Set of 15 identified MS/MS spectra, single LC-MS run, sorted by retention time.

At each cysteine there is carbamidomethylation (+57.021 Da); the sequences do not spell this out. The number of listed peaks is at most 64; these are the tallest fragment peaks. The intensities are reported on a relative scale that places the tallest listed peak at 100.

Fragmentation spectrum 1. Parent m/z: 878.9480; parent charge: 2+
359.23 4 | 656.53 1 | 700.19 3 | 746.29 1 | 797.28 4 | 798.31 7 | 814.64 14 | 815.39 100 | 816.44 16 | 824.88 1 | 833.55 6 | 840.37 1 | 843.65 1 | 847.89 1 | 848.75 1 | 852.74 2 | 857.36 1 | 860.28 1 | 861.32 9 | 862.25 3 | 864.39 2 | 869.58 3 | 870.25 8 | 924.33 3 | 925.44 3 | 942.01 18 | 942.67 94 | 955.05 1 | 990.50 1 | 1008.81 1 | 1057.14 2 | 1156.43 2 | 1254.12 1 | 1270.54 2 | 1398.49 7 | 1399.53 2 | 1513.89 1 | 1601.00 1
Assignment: SRDKNVDPVGTCVGPR (probable, 90%)
Formula: C71H121N25O25S; Precursor error: +7.3 ppm; Backbone bonds with an ion: 6 of 15
Ion assignments: 359.23 = b3 | 700.19 = b6 | 746.29 = y7 | 797.28 = b7-H2O | 798.31 = b7-NH3 | 815.39 = b7 | 816.44 = b7 M+1 | 924.33 = y9-H2O | 942.67 = y9 | 1156.43 = y11 | 1270.54 = y12 | 1398.49 = y13 | 1399.53 = y13 M+1

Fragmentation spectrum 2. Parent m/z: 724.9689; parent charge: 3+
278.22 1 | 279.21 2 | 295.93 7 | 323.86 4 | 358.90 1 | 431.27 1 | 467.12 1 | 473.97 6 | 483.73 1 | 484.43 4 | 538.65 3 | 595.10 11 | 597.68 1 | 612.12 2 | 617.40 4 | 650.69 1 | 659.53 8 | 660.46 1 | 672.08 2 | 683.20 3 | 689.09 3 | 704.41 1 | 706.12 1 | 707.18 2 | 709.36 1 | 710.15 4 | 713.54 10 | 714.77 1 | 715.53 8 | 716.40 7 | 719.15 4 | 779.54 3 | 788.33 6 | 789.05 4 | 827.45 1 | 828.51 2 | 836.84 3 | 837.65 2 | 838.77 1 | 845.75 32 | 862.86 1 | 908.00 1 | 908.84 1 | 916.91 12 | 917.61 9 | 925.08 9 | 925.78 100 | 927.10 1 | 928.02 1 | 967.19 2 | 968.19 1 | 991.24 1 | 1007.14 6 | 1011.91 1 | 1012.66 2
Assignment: CYCNEEELETEREQQR (secure, 99%)
Formula: C85H133N27O36S2; Precursor error: +0.0 ppm; Backbone bonds with an ion: 7 of 15
Ion assignments: 473.97 = y7++ | 484.43 = b3 | 538.65 = y8++ | 595.10 = y9++ | 659.53 = y10++ | 719.15 = p-H2O+++ | 779.54 = y12-H2O++ | 845.75 = y13++ or y6 | 925.78 = y14++ | 1007.14 = y15++

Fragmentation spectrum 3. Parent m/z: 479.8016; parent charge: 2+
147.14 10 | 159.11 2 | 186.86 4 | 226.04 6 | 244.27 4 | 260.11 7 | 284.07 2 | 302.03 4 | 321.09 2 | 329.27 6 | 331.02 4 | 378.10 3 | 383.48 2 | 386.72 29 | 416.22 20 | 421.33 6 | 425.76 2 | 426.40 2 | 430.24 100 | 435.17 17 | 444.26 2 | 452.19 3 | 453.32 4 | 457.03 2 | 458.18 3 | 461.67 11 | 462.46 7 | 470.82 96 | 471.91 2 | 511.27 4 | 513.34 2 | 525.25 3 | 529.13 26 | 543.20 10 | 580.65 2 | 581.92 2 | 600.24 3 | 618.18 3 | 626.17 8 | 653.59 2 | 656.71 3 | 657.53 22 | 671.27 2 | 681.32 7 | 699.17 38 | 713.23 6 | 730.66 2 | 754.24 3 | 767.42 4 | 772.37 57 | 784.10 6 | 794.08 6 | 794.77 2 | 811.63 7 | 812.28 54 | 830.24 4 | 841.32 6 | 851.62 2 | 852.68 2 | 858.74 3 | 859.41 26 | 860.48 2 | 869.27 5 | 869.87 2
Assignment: VSDKIGVIK (secure, 99%)
Formula: C43H79N11O13; Precursor error: +2.9 ppm; Backbone bonds with an ion: 8 of 8
Ion assignments: 147.14 = y1 | 186.86 = b2 | 260.11 = y2 | 284.07 = b3-H2O | 302.03 = b3 | 329.27 = y6++ | 386.72 = y7++ | 416.22 = y4 | 430.24 = b4 or y8++ | 470.82 = p-H2O++ | 511.27 = y5-H2O | 525.25 = b5-H2O | 529.13 = y5 | 543.20 = b5 | 600.24 = b6 | 657.53 = y6 | 671.27 = a7 | 681.32 = b7-H2O | 699.17 = b7 | 772.37 = y7 | 812.28 = b8 | 841.32 = y8-H2O | 859.41 = y8 | 860.48 = y8 M+1

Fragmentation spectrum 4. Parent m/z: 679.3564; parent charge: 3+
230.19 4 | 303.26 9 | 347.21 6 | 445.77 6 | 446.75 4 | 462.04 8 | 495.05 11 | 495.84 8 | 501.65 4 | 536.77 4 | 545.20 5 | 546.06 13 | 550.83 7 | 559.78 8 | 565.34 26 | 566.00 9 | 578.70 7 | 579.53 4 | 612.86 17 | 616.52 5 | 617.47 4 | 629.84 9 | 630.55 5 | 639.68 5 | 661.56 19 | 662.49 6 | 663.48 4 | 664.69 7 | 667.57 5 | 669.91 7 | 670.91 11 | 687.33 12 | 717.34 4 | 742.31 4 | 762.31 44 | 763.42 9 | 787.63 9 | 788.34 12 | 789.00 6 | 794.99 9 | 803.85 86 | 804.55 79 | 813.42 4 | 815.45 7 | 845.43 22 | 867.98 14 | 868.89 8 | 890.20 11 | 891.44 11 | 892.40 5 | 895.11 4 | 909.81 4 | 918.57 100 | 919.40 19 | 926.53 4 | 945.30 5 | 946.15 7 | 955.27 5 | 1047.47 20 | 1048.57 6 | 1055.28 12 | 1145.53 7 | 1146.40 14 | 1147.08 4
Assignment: SITKPIYDEVKGQDDVTK (secure, 99%)
Formula: C89H146N22O32; Precursor error: +0.0 ppm; Backbone bonds with an ion: 10 of 17
Ion assignments: 230.19 = y2-H2O | 347.21 = y3 | 445.77 = y8++ | 495.05 = y9++ | 559.78 = y10++ | 612.86 = y16+++ | 687.33 = y6-H2O | 762.31 = y7 | 763.42 = y7 M+1 | 788.34 = b14++ | 794.99 = y14-H2O++ | 803.85 = y14++ | 845.43 = b15++ | 867.98 = y15++ | 890.20 = y8 | 895.11 = b16++ | 918.57 = y16++ or b8 | 1047.47 = b9 | 1048.57 = b9 M+1 | 1146.40 = b10

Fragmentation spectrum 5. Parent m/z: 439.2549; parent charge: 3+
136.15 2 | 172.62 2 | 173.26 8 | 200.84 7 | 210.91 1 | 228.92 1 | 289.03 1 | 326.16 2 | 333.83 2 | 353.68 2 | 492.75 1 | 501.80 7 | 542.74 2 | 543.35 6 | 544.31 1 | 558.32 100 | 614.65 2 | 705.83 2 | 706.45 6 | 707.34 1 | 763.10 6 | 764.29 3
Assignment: SLLEADKVELAK (probable, 90%)
Formula: C58H102N14O20; Precursor error: +2.6 ppm; Backbone bonds with an ion: 2 of 11
Ion assignments: 173.26 = a2 | 501.80 = y9++ | 558.32 = y10++

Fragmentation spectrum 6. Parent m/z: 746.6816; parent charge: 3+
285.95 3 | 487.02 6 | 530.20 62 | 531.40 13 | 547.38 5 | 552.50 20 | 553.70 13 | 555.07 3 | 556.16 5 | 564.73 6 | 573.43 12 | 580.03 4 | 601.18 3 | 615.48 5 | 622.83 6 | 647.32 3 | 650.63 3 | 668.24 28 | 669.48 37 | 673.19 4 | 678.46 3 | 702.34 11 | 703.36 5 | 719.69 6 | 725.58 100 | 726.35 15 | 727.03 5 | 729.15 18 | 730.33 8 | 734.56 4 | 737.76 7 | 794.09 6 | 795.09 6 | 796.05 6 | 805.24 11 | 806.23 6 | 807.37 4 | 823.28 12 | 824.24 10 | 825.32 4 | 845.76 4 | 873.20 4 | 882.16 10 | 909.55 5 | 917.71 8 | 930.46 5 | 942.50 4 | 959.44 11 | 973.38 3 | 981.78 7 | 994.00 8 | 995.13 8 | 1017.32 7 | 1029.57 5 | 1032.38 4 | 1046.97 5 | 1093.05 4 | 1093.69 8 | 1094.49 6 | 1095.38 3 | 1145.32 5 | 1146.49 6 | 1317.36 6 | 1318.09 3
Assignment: YTRPEM(ox)AEVWSEYNRYK (probable, 90%)
Formula: C100H144N26O31S; Precursor error: +0.8 ppm; Backbone bonds with an ion: 5 of 16
Ion assignments: 547.38 = b9++ | 573.43 = y8++ | 622.83 = y9++ | 647.32 = b5 | 725.58 = y5-H2O | 909.55 = y14++ | 942.50 = y7-NH3 | 959.44 = y7

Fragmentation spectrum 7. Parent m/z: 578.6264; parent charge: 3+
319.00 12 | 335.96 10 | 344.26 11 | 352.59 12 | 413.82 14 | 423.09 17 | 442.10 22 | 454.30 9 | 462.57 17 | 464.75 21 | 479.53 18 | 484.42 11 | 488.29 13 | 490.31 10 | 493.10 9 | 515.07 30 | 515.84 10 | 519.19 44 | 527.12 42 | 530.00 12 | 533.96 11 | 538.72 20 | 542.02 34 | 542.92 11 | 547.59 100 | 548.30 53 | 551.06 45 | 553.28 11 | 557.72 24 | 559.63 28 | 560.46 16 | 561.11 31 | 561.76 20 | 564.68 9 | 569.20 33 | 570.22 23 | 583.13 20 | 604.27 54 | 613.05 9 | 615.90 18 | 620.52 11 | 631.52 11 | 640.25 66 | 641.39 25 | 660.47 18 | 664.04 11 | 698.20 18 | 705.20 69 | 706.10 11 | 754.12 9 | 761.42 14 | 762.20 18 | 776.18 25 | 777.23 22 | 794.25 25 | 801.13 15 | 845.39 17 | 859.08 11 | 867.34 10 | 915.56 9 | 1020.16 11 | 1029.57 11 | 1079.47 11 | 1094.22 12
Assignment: ADKVLIGGGM(ox)AYTFM(ox)K (secure, 99%)
Formula: C77H124N18O23S2; Precursor error: +2.6 ppm; Backbone bonds with an ion: 6 of 15
Ion assignments: 423.09 = y3-H2O | 479.53 = b10++ | 515.07 = b11++ | 519.19 = y9++ | 527.12 = b5 | 542.02 = y4 | 542.92 = y4 M+1 | 547.59 = y10++ | 604.27 = y11++ | 640.25 = b6 | 641.39 = b6 M+1 | 705.20 = y5 | 706.10 = y5 M+1 | 776.18 = y6 | 794.25 = b15++ or b9-NH3 | 1094.22 = y10

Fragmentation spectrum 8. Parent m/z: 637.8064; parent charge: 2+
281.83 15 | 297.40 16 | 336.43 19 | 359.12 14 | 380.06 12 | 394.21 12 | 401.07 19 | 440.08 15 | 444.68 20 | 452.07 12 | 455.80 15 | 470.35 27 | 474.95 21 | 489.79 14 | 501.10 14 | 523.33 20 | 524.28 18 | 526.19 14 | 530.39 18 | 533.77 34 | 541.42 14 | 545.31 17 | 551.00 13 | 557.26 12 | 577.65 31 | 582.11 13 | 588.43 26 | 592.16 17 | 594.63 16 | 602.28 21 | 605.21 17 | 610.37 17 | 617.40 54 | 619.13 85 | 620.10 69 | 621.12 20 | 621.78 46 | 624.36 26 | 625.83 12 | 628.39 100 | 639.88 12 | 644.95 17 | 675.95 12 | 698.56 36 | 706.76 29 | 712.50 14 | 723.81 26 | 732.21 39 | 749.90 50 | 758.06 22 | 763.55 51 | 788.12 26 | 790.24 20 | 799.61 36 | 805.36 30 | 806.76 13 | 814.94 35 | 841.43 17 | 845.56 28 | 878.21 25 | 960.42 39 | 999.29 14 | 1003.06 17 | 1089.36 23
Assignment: NAEDIDFPTPR (secure, 99%)
Formula: C55H83N15O20; Precursor error: +3.4 ppm; Backbone bonds with an ion: 6 of 10
Ion assignments: 470.35 = y4 | 526.19 = b5-NH3 | 545.31 = y9++ | 617.40 = y5 | 628.39 = p-H2O++ | 732.21 = y6 | 805.36 = b7 | 845.56 = y7 | 960.42 = y8 | 1089.36 = y9

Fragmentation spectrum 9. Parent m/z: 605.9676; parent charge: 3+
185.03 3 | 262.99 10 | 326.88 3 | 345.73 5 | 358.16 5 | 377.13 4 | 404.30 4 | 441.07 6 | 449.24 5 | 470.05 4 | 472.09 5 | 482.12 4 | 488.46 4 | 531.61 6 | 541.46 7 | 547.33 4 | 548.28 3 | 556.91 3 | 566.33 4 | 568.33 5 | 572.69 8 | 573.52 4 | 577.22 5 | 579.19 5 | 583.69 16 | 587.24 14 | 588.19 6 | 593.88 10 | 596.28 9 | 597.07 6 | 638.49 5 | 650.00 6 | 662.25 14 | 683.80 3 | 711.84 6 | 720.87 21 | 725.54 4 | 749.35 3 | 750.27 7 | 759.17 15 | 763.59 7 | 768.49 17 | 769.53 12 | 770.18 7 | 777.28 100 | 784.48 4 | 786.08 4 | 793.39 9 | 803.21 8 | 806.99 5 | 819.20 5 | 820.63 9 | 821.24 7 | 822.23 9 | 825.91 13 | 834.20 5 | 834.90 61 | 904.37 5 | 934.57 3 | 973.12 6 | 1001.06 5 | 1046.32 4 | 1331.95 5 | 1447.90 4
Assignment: EKEKGEPVESVDLLDE (probable, 90%)
Formula: C77H126N18O32; Precursor error: +1.3 ppm; Backbone bonds with an ion: 4 of 15
Ion assignments: 262.99 = y2 | 358.16 = y3-H2O | 449.24 = b8++ | 587.24 = y5-NH3 | 588.19 = y5-NH3 M+1 | 720.87 = b13++ | 768.49 = b14-H2O++ | 777.28 = b14++ | 825.91 = b15-H2O++ | 834.90 = b15++

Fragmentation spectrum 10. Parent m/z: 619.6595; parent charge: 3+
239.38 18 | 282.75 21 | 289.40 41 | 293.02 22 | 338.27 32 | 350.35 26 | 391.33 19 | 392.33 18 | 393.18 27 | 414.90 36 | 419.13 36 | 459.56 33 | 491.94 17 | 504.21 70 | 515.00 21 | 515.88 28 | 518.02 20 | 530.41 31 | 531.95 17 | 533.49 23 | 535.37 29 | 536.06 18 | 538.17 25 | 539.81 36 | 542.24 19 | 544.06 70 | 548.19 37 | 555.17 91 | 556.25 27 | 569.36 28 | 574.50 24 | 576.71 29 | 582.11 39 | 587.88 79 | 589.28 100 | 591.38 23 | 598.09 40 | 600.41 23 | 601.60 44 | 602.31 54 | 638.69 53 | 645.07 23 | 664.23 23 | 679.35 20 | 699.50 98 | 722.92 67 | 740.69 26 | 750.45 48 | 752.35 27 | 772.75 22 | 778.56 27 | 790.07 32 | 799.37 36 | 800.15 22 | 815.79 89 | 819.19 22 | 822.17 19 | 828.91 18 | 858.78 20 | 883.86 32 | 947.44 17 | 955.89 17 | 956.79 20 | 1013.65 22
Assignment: ELQEVTAISLNEAPTNK (probable, 90%)
Formula: C79H133N21O30; Precursor error: +2.1 ppm; Backbone bonds with an ion: 3 of 16
Ion assignments: 530.41 = y5 | 544.06 = y10++ | 664.23 = b12++ | 679.35 = y13++ | 790.07 = b15-H2O++

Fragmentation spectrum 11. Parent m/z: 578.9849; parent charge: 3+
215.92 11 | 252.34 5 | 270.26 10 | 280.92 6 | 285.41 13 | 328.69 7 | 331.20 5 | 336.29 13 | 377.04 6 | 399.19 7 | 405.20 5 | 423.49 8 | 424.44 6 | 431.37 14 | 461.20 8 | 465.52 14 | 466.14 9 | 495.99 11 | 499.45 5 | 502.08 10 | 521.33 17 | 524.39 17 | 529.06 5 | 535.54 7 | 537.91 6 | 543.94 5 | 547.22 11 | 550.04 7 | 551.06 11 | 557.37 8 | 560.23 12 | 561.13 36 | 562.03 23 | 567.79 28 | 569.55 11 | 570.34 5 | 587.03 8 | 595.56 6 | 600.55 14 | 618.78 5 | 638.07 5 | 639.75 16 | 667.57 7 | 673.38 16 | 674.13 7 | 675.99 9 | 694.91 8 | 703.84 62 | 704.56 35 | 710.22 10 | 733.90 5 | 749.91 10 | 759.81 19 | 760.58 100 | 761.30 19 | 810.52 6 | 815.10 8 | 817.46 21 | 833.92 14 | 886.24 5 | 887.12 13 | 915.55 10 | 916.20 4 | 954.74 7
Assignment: TNIGNIFTGIKDGKEK (secure, 98%)
Formula: C76H127N21O25; Precursor error: +1.0 ppm; Backbone bonds with an ion: 4 of 15
Ion assignments: 431.37 = b8++ | 638.07 = b12++ | 703.84 = y13++ | 704.56 = y6 | 760.58 = b7 or y14++ | 817.46 = y7 or y15++

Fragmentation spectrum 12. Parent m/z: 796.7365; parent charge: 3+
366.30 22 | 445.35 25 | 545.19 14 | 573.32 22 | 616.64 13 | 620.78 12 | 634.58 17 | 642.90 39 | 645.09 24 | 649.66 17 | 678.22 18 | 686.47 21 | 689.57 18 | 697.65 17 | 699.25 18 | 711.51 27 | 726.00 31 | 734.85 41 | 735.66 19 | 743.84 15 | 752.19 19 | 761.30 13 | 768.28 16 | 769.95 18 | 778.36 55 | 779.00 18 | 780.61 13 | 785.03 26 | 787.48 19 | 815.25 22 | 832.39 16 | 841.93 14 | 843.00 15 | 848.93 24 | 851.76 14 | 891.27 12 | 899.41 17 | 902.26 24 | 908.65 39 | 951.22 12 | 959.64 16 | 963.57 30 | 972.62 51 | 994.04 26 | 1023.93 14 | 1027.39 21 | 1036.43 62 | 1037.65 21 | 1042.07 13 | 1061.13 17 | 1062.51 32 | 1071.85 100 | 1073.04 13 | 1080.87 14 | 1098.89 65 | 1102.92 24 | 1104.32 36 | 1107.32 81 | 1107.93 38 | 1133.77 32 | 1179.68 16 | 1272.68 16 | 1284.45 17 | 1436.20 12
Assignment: DKESQTVNAMPATISELQQAAR (secure, 99%)
Formula: C98H166N30O37S; Precursor error: +5.3 ppm; Backbone bonds with an ion: 8 of 21
Ion assignments: 445.35 = y4 | 573.32 = y5 | 642.90 = y12++ | 678.22 = b13-H2O++ | 734.85 = b14-H2O++ or y14-H2O++ | 743.84 = b14++ or y14++ | 778.36 = b15-H2O++ | 787.48 = b15++ | 815.25 = y7 | 843.00 = b16-H2O++ | 851.76 = b16++ | 899.41 = b17-H2O++ | 902.26 = y8 or b8 | 908.65 = b17++ | 963.57 = b18-H2O++ | 972.62 = b18++ | 1027.39 = b19-H2O++ | 1036.43 = b19++ | 1071.85 = b20++ | 1104.32 = b10 | 1107.32 = b21++ | 1284.45 = y12

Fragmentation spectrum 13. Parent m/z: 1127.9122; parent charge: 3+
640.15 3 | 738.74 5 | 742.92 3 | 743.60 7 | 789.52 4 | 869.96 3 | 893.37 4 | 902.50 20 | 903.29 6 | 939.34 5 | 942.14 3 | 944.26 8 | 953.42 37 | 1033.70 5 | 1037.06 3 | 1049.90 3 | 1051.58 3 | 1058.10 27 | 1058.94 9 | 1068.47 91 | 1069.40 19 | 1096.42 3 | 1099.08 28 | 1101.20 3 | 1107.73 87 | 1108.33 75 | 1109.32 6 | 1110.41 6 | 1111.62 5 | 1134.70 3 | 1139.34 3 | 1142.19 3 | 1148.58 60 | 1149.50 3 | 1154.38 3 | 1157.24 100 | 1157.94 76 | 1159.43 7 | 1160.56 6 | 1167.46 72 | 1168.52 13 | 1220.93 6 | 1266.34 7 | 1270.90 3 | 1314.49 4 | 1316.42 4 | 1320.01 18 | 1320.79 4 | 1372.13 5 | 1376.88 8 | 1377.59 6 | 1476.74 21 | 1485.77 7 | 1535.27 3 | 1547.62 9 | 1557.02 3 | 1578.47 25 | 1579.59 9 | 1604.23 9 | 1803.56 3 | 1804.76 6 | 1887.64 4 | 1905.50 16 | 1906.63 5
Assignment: AGAIVIDNTSAFRM(ox)DPETPLVVPEVNPEDLR (secure, 99%)
Formula: C147H237N39O50S; Precursor error: +6.7 ppm; Backbone bonds with an ion: 16 of 30
Ion assignments: 640.15 = b7 | 738.74 = y13++ | 902.50 = y16++ | 942.14 = b10 | 944.26 = b18-H2O++ | 953.42 = b18++ | 1058.10 = b20++ | 1068.47 = y9 | 1069.40 = y9 M+1 | 1099.08 = b21-H2O++ | 1107.73 = b21++ | 1148.58 = b22-H2O++ | 1157.24 = b22++ | 1167.46 = y10 | 1168.52 = y10 M+1 | 1266.34 = y11 | 1314.49 = y23++ | 1316.42 = b13 | 1320.01 = b25++ | 1376.88 = b26++ | 1476.74 = y13 | 1485.77 = y26++ | 1535.27 = y27++ | 1547.62 = b29++ | 1578.47 = b15 | 1579.59 = b15 M+1 | 1604.23 = b30++ | 1804.76 = b17 | 1887.64 = b18-H2O | 1905.50 = b18 | 1906.63 = b18 M+1

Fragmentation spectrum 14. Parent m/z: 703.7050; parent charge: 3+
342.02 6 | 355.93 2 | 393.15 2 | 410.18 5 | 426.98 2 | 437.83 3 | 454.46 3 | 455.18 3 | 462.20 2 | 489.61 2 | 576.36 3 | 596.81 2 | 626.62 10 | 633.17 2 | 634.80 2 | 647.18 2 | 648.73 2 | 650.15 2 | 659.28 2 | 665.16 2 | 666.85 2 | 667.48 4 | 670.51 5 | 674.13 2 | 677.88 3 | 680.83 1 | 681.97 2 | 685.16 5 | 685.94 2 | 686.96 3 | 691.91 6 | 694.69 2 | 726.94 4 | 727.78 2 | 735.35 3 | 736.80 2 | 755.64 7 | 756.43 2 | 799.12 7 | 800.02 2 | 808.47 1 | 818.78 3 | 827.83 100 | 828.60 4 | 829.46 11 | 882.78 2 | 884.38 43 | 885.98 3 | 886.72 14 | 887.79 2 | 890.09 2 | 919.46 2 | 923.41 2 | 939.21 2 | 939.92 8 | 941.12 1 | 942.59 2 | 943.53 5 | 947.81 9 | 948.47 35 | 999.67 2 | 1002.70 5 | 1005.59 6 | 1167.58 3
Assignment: VNQIGSLTETFEAIEMAKK (secure, 99%)
Formula: C92H153N23O31S; Precursor error: +5.1 ppm; Backbone bonds with an ion: 5 of 18
Ion assignments: 455.18 = b4 | 626.62 = y17-H2O+++ | 827.83 = y15++ | 884.38 = y16++ | 948.47 = y17++ | 1005.59 = y18++ | 1167.58 = y10

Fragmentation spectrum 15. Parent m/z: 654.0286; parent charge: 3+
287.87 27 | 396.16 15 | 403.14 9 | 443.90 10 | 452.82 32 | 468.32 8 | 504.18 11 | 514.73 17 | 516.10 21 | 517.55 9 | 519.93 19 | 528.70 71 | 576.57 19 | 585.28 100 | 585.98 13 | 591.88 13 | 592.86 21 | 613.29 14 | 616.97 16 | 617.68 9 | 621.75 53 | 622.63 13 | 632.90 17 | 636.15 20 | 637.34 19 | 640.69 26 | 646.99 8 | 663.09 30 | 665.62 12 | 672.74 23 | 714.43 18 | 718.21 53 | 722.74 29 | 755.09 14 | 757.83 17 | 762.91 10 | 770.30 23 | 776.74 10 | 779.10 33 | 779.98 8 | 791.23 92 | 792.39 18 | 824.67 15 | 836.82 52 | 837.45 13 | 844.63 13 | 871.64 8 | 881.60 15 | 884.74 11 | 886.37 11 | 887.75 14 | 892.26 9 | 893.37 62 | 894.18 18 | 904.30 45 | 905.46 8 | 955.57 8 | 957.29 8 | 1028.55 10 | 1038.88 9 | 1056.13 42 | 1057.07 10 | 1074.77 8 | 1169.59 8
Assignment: KNFNLTPAGIIQM(ox)LDLR (secure, 99%)
Formula: C87H146N24O25S; Precursor error: +1.4 ppm; Backbone bonds with an ion: 9 of 16
Ion assignments: 287.87 = y2 | 396.16 = y6++ | 403.14 = y3 | 452.82 = y7++ | 504.18 = b4 | 516.10 = y4 | 528.70 = b10++ | 585.28 = b11++ | 621.75 = y11++ | 663.09 = y5 | 718.21 = b6 | 722.74 = b13++ | 770.30 = b14-H2O++ | 779.10 = b14++ | 791.23 = y6 | 792.39 = y6 M+1 | 836.82 = b15++ | 886.37 = b8 or y7-H2O | 893.37 = b16++ | 904.30 = y7 | 905.46 = y7 M+1 | 1169.59 = b11

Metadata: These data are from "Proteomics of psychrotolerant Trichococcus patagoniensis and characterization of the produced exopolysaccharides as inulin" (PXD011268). The sample under study is from Trichococcus patagoniensis. Sample details: strain: DSM 18806T; material: cells; treatment: growth at 30 °C; extract: French press lysate, in-gel tryptic digest; fraction: gel slice b. Digestion: trypsin. Instrument = LTQ Orbitrap; fragmentation = CID. Fragments were measured at unit resolution, so match them within 0.5 m/z.